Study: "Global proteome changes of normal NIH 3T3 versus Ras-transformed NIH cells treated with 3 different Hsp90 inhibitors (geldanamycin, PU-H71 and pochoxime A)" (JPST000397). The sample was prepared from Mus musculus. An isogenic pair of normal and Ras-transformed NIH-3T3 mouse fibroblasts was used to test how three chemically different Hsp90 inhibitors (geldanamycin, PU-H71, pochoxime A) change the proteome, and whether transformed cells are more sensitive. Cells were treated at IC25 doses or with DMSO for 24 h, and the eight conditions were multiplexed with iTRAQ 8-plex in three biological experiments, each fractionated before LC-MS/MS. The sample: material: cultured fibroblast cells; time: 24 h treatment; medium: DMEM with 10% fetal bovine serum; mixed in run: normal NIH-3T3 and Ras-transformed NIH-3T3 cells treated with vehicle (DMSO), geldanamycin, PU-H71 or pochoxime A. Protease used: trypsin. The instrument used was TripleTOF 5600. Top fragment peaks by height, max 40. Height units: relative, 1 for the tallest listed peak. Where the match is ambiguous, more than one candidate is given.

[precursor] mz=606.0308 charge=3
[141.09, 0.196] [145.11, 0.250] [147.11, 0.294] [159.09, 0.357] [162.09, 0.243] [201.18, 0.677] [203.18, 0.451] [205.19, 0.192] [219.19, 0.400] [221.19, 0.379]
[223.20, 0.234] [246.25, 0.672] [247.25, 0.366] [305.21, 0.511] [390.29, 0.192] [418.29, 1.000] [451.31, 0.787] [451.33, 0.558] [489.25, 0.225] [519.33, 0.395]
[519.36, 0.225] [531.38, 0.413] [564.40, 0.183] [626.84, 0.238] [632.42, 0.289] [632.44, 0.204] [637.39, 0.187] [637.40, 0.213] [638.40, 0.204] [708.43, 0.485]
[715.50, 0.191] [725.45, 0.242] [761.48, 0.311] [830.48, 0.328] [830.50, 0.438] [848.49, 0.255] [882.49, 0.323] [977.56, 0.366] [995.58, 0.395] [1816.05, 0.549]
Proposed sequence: [+304.2054]-ITLESFLAWK[+304.2054]
Estimated confidence: confident, 99%
Not ruled out: -
Modified residues: an iTRAQ 8-plex tag on the N-terminus and an iTRAQ 8-plex tag on K10 | Calculated mass: 1815.0756 Da | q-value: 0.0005 | Source protein: Zinc finger CCCH domain-containing protein 15 (Zc3h15, Q3TIV5) | Protein positions: 250-259 | Taxon: Mus musculus
Assignments:
m/z 451.31: y1 +K[+304.2054]
m/z 637.40: y2 +W
m/z 708.43: y3 +A
m/z 418.29: b1 +[+304.2054]-I
m/z 632.42: b3 +TL
m/z 761.48: b4 +E
m/z 995.58: b6 +SF
m/z 830.50: b5-H2O
m/z 977.56: b6-H2O
m/z 159.09: Imm-W